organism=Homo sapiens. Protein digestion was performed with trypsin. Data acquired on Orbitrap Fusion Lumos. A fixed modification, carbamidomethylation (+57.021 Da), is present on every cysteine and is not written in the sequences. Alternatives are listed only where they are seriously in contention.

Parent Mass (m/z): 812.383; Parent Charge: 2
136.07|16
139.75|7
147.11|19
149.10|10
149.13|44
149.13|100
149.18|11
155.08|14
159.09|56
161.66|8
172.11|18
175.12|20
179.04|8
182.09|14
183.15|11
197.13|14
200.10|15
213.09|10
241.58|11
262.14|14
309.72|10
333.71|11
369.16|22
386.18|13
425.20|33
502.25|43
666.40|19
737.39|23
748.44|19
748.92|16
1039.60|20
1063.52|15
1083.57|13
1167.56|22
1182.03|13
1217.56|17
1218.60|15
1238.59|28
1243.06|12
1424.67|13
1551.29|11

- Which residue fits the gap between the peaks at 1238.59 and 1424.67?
  It works out to 186.08, which fits tryptophan (W) (residue mass 186.08).

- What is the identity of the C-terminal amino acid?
  K = lysine.

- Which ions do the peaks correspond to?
  imm. W (159.09) | y3 (425.20) | y11 (1238.59) | y6 (737.39) | y10 (1167.56) | b3-NH3 (369.16) | y1 (147.11) | a2 (172.11) | imm. Y (136.07) | b2 (200.10) | y2 (262.14) | b2-H2O (182.09) | y12 (1424.67) | b3 (386.18)

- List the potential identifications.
  - QAWATDDVAQIYDK | 99%

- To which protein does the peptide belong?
  CCR4-NOT transcription complex subunit 1 (CNOT1, A5YKK6), residues 1601 to 1614.

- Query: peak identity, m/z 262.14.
  The ion observed at m/z 262.14 is y2. It represents the last 2 residues (DK), charge 1+.

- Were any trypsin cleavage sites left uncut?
  No, none.